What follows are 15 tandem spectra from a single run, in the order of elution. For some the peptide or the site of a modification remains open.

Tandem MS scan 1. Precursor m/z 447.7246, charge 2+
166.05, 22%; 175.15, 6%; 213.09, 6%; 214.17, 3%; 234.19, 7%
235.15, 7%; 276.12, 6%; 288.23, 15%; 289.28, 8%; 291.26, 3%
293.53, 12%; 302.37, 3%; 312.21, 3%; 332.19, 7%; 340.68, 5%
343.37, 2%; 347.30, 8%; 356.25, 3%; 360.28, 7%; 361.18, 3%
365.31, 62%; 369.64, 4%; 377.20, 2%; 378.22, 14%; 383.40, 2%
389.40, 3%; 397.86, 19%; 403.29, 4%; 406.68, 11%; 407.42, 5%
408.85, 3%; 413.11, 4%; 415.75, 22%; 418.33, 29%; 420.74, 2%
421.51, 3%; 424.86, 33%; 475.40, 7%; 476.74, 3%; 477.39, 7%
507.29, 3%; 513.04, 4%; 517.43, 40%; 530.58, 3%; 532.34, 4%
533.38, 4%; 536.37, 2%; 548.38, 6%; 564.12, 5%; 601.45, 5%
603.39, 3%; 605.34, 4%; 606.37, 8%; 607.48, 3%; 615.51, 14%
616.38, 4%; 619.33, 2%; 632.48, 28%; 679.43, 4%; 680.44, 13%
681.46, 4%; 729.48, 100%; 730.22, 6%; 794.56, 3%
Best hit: [Formyl]-HPDVAATR, high
Assignments: [(166.05, "b1"), (175.15, "y1"), (235.15, "a2"), (347.30, "y3"), (360.28, "b3-H2O"), (365.31, "y7 2+"), (378.22, "b3"), (418.33, "y4"), (477.39, "b4"), (517.43, "y5"), (548.38, "b5"), (601.45, "b6-H2O"), (619.33, "b6"), (632.48, "y6"), (729.48, "y7")]

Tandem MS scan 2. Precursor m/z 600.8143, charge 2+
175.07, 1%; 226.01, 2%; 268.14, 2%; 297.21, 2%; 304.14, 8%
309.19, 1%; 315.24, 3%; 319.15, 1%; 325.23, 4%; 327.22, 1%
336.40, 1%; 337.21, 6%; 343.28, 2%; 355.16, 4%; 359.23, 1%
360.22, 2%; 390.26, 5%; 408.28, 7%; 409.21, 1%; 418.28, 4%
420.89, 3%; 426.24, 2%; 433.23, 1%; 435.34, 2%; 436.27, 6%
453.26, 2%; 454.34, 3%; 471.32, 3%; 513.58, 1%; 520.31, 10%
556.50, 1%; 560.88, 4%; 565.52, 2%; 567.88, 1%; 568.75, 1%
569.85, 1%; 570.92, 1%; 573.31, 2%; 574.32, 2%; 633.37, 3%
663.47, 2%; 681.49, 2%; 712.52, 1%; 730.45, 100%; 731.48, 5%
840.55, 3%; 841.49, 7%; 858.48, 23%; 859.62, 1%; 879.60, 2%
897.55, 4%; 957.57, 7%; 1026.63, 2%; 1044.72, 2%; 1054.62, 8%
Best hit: [Formyl]-KSVQPISEER, moderate; alternatively K[Formyl]SVQPISEER, very low; alternatively KS[Formyl]VQPISEER, very low
Assignments under the best match: [(304.14, "y2"), (315.24, "a3"), (325.23, "b3-H2O"), (343.28, "b3"), (420.89, "y7-H2O 2+"), (433.23, "y3"), (453.26, "b4-H2O"), (454.34, "b4-NH3"), (471.32, "b4"), (520.31, "y4"), (633.37, "y5"), (681.49, "b6"), (730.45, "y6"), (731.48, "y6 13C"), (840.55, "y7-H2O"), (841.49, "y7-NH3"), (858.48, "y7"), (859.62, "y7 13C"), (879.60, "b8-H2O"), (897.55, "b8"), (957.57, "y8"), (1044.72, "y9")]

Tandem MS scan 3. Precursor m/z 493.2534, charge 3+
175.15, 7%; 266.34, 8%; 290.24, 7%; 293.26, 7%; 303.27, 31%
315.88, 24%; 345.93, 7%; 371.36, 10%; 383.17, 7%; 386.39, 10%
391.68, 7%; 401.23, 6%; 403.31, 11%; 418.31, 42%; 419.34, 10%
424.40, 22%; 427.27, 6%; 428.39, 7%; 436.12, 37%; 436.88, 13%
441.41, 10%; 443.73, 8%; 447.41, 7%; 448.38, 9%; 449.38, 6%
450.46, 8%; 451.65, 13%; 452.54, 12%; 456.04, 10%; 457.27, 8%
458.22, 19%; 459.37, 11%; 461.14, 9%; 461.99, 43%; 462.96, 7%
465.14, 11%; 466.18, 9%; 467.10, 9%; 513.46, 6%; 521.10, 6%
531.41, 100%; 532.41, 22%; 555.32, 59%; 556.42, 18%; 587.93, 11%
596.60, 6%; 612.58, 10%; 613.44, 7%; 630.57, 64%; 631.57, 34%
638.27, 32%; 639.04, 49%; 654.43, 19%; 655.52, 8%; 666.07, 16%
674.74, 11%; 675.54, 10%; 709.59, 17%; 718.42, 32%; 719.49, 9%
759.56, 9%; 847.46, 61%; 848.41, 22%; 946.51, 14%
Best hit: RPEGDYEVLDRK picked at isotope +1, very high
Assignments: [(266.34, "y4 2+"), (303.27, "y2"), (315.88, "y5 2+"), (371.36, "y6-H2O 2+"), (383.17, "b3"), (401.23, "y3-NH3"), (418.31, "y3"), (419.34, "y3 13C"), (424.40, "b7 2+"), (461.99, "y7 2+"), (513.46, "y4-H2O"), (531.41, "y4"), (532.41, "y4 13C"), (555.32, "b5"), (556.42, "b5 13C"), (587.93, "b10 2+"), (612.58, "y10 2+"), (630.57, "y5"), (631.57, "y5 13C"), (666.07, "b11 2+"), (718.42, "b6"), (719.49, "b6 13C"), (759.56, "y6"), (847.46, "b7"), (848.41, "b7 13C"), (946.51, "b8")]

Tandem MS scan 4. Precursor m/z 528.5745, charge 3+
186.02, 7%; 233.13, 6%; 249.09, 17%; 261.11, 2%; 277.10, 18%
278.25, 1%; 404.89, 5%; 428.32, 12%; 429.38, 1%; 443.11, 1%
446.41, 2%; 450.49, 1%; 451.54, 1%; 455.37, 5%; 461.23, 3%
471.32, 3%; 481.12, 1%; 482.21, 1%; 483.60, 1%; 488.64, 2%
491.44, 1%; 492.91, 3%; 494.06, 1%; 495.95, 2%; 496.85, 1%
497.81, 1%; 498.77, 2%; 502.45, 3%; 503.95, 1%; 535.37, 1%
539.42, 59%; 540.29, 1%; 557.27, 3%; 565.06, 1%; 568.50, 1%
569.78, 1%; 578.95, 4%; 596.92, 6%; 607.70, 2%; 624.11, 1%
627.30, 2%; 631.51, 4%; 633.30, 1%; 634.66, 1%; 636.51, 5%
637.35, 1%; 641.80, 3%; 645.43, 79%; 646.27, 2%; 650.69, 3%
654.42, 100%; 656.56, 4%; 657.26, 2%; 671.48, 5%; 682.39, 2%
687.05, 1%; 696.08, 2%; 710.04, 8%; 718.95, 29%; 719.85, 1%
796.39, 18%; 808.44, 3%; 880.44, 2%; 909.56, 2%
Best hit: FES[Formyl]DPATHNEPGVR, high
Assignments: [(249.09, "a2"), (277.10, "b2"), (404.89, "y7 2+"), (428.32, "y4"), (429.38, "y4 13C"), (446.41, "y8-H2O 2+"), (455.37, "y8 2+"), (539.42, "y10 2+"), (557.27, "y5"), (578.95, "b10 2+"), (596.92, "y11 2+"), (645.43, "y12-H2O 2+"), (654.42, "y12 2+"), (671.48, "y6"), (718.95, "y13 2+"), (808.44, "y7"), (909.56, "y8")]

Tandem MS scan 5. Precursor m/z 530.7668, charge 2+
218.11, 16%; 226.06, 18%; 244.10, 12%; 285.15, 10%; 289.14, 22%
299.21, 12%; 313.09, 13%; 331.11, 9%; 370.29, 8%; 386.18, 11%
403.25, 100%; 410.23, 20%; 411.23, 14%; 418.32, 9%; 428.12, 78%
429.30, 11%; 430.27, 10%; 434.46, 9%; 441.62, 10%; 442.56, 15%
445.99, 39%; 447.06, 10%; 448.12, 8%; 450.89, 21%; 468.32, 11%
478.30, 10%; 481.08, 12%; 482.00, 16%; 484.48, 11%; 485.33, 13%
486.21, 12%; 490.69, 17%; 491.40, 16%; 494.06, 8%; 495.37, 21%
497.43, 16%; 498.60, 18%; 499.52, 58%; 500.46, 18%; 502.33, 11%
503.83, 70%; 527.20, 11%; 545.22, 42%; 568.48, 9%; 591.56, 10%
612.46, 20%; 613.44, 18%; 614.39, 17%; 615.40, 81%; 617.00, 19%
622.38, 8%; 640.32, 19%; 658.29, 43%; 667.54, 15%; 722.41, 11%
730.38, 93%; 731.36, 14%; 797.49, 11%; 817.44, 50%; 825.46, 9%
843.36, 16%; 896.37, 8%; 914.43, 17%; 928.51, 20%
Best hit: [Formyl]-NTSDVINAAK, high
Assignments: [(218.11, "y2"), (226.06, "b2-H2O"), (244.10, "b2"), (289.14, "y3"), (313.09, "b3-H2O"), (331.11, "b3"), (386.18, "y4-NH3"), (403.25, "y4"), (428.12, "b4-H2O"), (429.30, "b4-H2O 13C"), (445.99, "b4"), (447.06, "b4 13C"), (527.20, "b5-H2O"), (545.22, "b5"), (615.40, "y6"), (640.32, "b6-H2O"), (658.29, "b6"), (730.38, "y7"), (731.36, "y7 13C"), (817.44, "y8"), (825.46, "b8-H2O"), (843.36, "b8"), (896.37, "b9-H2O"), (914.43, "b9")]

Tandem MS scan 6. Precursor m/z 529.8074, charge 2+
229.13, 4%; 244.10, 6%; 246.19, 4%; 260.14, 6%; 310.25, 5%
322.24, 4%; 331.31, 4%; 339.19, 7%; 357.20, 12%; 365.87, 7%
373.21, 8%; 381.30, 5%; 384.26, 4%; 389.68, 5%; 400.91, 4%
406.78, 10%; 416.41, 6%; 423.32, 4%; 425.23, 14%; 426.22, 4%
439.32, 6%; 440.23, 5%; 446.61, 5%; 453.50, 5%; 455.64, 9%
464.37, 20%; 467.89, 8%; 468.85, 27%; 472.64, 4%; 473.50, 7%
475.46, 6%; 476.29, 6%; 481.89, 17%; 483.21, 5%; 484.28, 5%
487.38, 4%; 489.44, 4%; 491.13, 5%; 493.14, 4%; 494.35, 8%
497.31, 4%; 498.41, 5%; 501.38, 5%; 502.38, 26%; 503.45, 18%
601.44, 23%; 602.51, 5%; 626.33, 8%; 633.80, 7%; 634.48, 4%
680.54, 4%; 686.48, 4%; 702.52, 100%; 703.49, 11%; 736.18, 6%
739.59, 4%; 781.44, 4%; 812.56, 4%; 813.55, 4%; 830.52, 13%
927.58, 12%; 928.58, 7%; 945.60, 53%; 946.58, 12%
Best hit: IN[Deamidated]QTVEILK, very high
Assignments: [(229.13, "b2"), (260.14, "y2"), (339.19, "b3-H2O"), (357.20, "b3"), (406.78, "y7-H2O 2+"), (464.37, "y8-H2O 2+"), (502.38, "y4"), (601.44, "y5"), (602.51, "y5 13C"), (686.48, "b6"), (702.52, "y6"), (703.49, "y6 13C"), (781.44, "b7-H2O"), (812.56, "y7-H2O"), (813.55, "y7-NH3"), (830.52, "y7"), (927.58, "y8-H2O"), (945.60, "y8"), (946.58, "y8 13C")]

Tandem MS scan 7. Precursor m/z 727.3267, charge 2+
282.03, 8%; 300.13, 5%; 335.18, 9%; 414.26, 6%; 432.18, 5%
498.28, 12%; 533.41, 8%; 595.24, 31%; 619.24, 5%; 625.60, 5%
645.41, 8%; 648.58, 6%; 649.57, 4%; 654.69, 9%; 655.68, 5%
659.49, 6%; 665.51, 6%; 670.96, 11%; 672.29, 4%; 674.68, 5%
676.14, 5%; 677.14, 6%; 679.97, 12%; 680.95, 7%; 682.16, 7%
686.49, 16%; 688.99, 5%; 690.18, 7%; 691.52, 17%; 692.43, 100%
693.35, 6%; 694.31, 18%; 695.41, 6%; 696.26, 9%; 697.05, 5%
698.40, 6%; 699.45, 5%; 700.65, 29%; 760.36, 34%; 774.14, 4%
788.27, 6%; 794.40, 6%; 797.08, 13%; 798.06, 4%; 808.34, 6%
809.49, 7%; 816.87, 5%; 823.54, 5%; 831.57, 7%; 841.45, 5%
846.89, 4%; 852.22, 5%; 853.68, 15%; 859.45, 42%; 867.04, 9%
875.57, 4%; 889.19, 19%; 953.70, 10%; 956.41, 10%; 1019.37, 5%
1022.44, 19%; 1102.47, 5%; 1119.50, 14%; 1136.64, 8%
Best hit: [Formyl]-STTNYVDFYSTK, moderate; alternatively S[Formyl]TTNYVDFYSTK, very low; alternatively ST[Formyl]TNYVDFYSTK, very low
Assignments under the best match: [(300.13, "b3-H2O"), (335.18, "y3"), (414.26, "b4-H2O"), (432.18, "b4"), (498.28, "y4"), (595.24, "b5"), (645.41, "y5"), (694.31, "b6"), (695.41, "b6 13C"), (760.36, "y6"), (809.49, "b7"), (841.45, "y7-H2O"), (859.45, "y7"), (956.41, "b8"), (1022.44, "y8"), (1102.47, "b9-NH3"), (1119.50, "b9"), (1136.64, "y9")]

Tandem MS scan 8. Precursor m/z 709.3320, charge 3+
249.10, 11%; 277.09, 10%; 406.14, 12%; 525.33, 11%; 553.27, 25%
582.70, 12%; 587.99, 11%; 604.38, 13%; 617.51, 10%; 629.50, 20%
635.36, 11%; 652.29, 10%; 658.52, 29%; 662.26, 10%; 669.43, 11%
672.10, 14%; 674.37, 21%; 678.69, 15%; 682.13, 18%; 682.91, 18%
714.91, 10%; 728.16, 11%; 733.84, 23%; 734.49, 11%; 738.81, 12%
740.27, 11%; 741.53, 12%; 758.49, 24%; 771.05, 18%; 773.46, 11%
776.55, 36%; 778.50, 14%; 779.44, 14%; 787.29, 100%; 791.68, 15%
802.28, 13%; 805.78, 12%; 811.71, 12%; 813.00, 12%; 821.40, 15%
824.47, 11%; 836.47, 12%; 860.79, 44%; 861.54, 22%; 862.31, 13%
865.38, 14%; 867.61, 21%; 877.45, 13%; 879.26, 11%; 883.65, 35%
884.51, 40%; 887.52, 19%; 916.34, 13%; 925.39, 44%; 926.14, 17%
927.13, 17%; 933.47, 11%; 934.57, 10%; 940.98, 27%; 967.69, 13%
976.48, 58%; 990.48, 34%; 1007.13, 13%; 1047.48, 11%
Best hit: IYEFPETDDEEENK[Formyl]LVK, moderate
Assignments: [(249.10, "a2"), (406.14, "b3"), (553.27, "b4"), (629.50, "y5"), (674.37, "y11 2+"), (738.81, "y12 2+"), (758.49, "y6"), (779.44, "b6"), (787.29, "y13 2+"), (860.79, "y14 2+"), (884.51, "b14 2+"), (887.52, "y7"), (925.39, "y15 2+"), (940.98, "b15 2+"), (990.48, "b16 2+"), (1007.13, "y16 2+")]

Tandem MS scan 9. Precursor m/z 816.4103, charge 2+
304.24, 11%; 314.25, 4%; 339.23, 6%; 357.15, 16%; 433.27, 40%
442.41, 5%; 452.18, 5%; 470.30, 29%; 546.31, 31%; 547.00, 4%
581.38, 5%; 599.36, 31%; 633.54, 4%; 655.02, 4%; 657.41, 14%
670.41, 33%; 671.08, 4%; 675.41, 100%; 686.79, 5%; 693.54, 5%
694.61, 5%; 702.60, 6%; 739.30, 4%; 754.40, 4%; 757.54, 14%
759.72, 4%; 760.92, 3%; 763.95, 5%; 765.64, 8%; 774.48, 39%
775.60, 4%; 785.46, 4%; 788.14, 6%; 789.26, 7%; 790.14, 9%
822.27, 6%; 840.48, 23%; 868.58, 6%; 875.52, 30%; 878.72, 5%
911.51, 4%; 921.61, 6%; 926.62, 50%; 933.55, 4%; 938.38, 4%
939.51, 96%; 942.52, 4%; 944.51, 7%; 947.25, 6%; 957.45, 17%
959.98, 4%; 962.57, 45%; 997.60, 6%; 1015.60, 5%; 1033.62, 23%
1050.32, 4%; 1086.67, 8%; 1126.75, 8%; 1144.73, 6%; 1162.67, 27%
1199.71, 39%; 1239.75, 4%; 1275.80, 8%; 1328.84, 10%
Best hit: [Formyl]-TVQIEASTVEIEER, high
Assignments: [(304.24, "y2"), (339.23, "b3-H2O"), (357.15, "b3"), (433.27, "y3"), (442.41, "a4"), (470.30, "b4"), (546.31, "y4"), (581.38, "b5-H2O"), (599.36, "b5"), (657.41, "y5-H2O"), (670.41, "b6"), (675.41, "y5"), (702.60, "y12 2+"), (757.54, "b7"), (774.48, "y6"), (775.60, "y6 13C"), (840.48, "b8-H2O"), (875.52, "y7"), (939.51, "b9-H2O"), (944.51, "y8-H2O"), (957.45, "b9"), (962.57, "y8"), (1015.60, "y9-H2O"), (1033.62, "y9"), (1086.67, "b10"), (1162.67, "y10"), (1199.71, "b11"), (1275.80, "y11"), (1328.84, "b12")]

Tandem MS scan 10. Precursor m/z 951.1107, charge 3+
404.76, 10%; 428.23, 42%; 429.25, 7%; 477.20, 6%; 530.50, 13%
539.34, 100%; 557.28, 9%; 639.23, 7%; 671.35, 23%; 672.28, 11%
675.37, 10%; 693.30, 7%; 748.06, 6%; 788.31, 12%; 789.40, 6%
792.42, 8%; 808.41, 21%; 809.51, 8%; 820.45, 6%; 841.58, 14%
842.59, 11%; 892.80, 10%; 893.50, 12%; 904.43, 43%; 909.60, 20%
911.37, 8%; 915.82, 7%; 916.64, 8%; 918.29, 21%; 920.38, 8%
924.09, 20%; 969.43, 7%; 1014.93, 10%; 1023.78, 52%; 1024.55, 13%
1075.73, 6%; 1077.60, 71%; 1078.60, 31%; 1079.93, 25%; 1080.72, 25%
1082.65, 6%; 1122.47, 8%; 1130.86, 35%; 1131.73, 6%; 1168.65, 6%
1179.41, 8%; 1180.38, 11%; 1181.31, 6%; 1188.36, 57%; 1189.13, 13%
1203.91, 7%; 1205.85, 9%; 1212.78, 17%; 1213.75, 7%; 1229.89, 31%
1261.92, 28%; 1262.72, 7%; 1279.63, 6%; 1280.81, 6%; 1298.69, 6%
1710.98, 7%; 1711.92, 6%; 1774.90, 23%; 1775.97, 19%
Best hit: [Formyl]-STLM[Oxidation]DTLFNTKFESDPATHNEPGVR, low; alternatively S[Formyl]TLM[Oxidation]DTLFNTKFESDPATHNEPGVR, very low; alternatively ST[Formyl]LM[Oxidation]DTLFNTKFESDPATHNEPGVR, very low
Assignments under the best match: [(404.76, "y7 2+"), (428.23, "y4"), (429.25, "y4 13C"), (477.20, "b4"), (539.34, "y10 2+ or y5-H2O"), (557.28, "y5"), (671.35, "y6"), (672.28, "y6 13C"), (675.37, "b6-H2O"), (693.30, "b6"), (788.31, "b7-H2O"), (789.40, "b7-H2O 13C"), (792.42, "y21 3+"), (808.41, "y7"), (809.51, "y7 13C"), (841.58, "y22 3+"), (909.60, "y8"), (1023.78, "y18 2+"), (1077.60, "y10"), (1078.60, "y10 13C"), (1079.93, "y19 2+"), (1130.86, "y20 2+"), (1168.65, "b10"), (1188.36, "y21 2+"), (1212.78, "b21 2+"), (1261.92, "y22 2+"), (1774.90, "b15"), (1775.97, "b15 13C")]

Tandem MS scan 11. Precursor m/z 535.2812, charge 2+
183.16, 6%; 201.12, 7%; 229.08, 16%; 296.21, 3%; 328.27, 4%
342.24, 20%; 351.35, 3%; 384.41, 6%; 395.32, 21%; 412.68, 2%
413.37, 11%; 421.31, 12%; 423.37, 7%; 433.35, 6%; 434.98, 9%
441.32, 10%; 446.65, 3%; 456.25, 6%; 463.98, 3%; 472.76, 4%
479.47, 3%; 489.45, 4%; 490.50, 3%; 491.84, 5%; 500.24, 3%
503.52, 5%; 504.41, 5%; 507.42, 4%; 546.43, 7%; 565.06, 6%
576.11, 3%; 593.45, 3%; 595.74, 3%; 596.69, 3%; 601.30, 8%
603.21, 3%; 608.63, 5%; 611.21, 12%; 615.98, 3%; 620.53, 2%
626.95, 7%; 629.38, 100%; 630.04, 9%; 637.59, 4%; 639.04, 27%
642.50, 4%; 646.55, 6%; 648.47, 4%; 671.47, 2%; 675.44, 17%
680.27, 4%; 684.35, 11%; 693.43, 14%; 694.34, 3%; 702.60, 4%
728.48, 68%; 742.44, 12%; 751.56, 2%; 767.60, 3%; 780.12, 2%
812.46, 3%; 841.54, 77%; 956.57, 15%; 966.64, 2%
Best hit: LDLVS[Formyl]YFGK, high
Assignments: [(201.12, "a2"), (229.08, "b2"), (342.24, "b3"), (351.35, "y3"), (413.37, "a4"), (421.31, "y7 2+"), (423.37, "b4-H2O"), (441.32, "b4"), (629.38, "y5"), (728.48, "y6"), (841.54, "y7"), (956.57, "y8")]

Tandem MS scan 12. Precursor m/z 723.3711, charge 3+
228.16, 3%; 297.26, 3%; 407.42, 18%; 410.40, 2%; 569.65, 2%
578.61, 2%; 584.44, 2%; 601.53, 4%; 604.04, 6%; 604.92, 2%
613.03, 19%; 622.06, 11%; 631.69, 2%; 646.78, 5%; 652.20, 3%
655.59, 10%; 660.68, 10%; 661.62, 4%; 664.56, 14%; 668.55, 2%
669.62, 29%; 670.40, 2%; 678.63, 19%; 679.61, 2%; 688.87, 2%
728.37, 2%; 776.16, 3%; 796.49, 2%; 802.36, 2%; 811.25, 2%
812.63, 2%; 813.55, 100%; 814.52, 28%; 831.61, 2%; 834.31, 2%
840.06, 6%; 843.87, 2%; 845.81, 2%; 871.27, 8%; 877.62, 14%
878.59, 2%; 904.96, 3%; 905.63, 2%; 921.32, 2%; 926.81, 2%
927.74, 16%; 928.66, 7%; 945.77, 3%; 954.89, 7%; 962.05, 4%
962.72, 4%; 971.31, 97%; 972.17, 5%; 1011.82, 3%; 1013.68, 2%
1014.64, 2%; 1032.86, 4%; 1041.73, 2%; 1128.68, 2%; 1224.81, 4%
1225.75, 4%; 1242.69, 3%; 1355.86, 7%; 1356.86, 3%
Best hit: NLSLS[Formyl]GHVGFDSLPDQLVNK, low; alternatively NLSLSGHVGFDS[Formyl]LPDQLVNK, very low
Assignments under the best match: [(228.16, "b2"), (297.26, "b3-H2O"), (407.42, "y7 2+"), (584.44, "y5-NH3"), (601.53, "y5"), (613.03, "b12-H2O 2+ or y17-H2O 3+"), (622.06, "b12 2+"), (669.62, "b13-H2O 2+"), (678.63, "b13 2+"), (813.55, "y7 or y15 2+"), (871.27, "y16 2+"), (904.96, "b17 2+"), (927.74, "y17 2+"), (962.05, "y18-H2O 2+"), (971.31, "y18 2+"), (1011.82, "b19 2+"), (1013.68, "y9"), (1128.68, "y10"), (1242.69, "b12")]

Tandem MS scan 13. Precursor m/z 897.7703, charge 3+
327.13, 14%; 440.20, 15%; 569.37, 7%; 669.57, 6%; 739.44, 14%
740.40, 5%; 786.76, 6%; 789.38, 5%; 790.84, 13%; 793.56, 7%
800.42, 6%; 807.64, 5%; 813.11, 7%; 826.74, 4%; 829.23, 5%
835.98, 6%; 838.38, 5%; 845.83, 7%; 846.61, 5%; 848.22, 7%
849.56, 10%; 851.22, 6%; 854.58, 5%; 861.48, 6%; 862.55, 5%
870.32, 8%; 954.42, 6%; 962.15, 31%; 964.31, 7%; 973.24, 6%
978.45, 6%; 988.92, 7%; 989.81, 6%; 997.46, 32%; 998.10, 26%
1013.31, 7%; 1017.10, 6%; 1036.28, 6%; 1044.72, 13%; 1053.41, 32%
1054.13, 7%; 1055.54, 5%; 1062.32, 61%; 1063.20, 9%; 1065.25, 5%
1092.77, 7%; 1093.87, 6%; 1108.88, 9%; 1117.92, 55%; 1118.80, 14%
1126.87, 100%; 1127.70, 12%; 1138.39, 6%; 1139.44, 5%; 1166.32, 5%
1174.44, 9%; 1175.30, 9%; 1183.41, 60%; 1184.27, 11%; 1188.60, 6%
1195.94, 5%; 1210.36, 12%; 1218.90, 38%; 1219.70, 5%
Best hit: [Formyl]-VQALEEANNDLENKIQDWYDKK, low
Assignments: [(327.13, "b3"), (440.20, "b4"), (569.37, "b5"), (739.44, "y5"), (740.40, "y5 13C"), (790.84, "y12 2+"), (849.56, "y21-H2O 3+ or b21 3+"), (854.58, "y6"), (962.15, "y15 2+"), (997.46, "b9 or y16 2+"), (1062.32, "y17 2+"), (1126.87, "y18 2+"), (1174.44, "y19-H2O 2+ or y19-NH3 2+"), (1183.41, "y19 2+"), (1218.90, "y20 2+")]

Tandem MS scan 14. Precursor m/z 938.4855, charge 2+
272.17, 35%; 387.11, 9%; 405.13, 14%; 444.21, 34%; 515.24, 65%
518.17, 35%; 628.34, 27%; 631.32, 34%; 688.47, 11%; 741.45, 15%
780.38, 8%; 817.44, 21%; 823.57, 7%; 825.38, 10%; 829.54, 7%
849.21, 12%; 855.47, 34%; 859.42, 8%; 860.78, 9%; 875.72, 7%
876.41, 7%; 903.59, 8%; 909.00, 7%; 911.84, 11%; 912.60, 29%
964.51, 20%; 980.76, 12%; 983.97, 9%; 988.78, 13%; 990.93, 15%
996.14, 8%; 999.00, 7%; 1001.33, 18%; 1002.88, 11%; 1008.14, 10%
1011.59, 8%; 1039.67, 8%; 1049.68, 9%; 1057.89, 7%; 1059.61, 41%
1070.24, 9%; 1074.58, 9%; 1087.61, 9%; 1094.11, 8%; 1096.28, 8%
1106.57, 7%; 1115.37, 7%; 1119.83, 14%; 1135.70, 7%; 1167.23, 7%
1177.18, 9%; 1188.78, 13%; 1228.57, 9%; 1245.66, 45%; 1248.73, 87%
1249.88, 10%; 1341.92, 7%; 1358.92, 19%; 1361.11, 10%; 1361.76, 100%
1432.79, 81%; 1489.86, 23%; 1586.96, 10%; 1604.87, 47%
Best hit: [Formyl]-VGGYILGEFGNLIAGDPR, high
Assignments: [(272.17, "y2"), (387.11, "b4-H2O or y3"), (405.13, "b4"), (444.21, "y4"), (515.24, "y5"), (518.17, "b5"), (628.34, "y6"), (631.32, "b6"), (688.47, "b7"), (741.45, "y7"), (817.44, "b8"), (855.47, "y8"), (912.60, "y9"), (964.51, "b9"), (1059.61, "y10"), (1135.70, "b11"), (1188.78, "y11"), (1228.57, "y12-NH3"), (1245.66, "y12"), (1248.73, "b12"), (1249.88, "b12 13C"), (1358.92, "y13"), (1361.76, "b13"), (1432.79, "b14"), (1489.86, "b15"), (1604.87, "b16")]

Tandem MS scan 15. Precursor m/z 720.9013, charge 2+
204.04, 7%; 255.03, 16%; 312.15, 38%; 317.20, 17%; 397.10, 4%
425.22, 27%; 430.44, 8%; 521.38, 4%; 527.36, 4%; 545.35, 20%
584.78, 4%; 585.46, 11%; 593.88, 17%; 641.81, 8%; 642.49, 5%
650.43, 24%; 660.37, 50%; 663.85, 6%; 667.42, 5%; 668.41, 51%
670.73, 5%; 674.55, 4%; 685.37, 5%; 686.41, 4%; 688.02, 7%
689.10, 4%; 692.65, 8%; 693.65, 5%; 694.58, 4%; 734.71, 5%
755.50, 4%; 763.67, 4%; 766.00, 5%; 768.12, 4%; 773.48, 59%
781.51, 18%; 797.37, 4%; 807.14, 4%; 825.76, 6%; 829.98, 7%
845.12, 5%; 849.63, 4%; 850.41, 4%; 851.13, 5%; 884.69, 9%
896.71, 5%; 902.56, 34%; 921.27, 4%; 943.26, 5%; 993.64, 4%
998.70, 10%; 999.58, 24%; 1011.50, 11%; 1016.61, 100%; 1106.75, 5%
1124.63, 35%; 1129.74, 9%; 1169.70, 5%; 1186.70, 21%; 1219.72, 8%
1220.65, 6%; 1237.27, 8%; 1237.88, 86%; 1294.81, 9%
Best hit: [Formyl]-LLGLNELDDLLGK, high
Assignments: [(204.04, "y2"), (255.03, "b2"), (312.15, "b3"), (317.20, "y3"), (425.22, "b4"), (430.44, "y4"), (521.38, "b5-H2O"), (527.36, "y5-H2O"), (545.35, "y5"), (593.88, "y11 2+"), (650.43, "b6-H2O or y12 2+"), (660.37, "y6"), (668.41, "b6"), (755.50, "y7-H2O"), (773.48, "y7"), (781.51, "b7"), (902.56, "y8"), (993.64, "b9-H2O"), (999.58, "y9-NH3"), (1011.50, "b9"), (1016.61, "y9"), (1106.75, "b10-H2O"), (1124.63, "b10"), (1129.74, "y10"), (1169.70, "y11-NH3"), (1186.70, "y11"), (1219.72, "b11-H2O"), (1237.88, "b11"), (1294.81, "b12")]

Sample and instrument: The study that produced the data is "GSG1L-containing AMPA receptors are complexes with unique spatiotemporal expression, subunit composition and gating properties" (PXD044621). Organism: Rattus norvegicus. Recorded for this sample: material: brain membranes; extract: affinity purified protein complexes, in-gel tryptic digest. Digest: trypsin. The measurements were made on LTQ Orbitrap Elite. The fragment scans are low resolution (about ±0.5 m/z).